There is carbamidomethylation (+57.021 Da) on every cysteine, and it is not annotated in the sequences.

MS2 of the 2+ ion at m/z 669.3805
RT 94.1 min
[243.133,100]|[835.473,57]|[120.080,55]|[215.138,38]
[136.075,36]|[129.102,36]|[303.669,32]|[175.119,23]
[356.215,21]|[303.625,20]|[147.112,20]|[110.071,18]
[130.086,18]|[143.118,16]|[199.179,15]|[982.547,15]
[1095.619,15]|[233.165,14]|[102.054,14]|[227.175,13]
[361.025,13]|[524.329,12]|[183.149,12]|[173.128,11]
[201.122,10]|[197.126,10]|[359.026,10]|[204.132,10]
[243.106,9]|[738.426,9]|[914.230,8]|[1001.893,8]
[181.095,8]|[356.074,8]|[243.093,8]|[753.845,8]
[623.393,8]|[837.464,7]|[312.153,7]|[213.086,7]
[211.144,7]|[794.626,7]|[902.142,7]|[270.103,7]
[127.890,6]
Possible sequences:
  LEIFPDVLVHR: 0.99
Modifications: none; Formula: C63H100N16O16; Calculated monoisotopic mass: 1336.7503 Da; From protein: E3 ubiquitin-protein ligase HERC2 (HERC2, O95714); Position in protein: 2822-2832; Organism: Homo sapiens; Stretches of unproven order: L1-E2, L8-H10
Matched peaks:
immonium E	102.05
immonium H	110.07
immonium F	120.08
y1	175.12
internal-PD	213.09
a2	215.14
b2	243.13
internal-PDV	312.15
b3	356.22
y4	524.33
y5	623.39
y6	738.43
y7	835.47
y8	982.55
y9	1095.62

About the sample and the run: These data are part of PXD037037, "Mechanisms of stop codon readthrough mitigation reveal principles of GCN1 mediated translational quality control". Organisms in this study: Caenorhabditis elegans and Homo sapiens. Protein cleavage by trypsin. Instrument and fragmentation method: Q Exactive HF, HCD.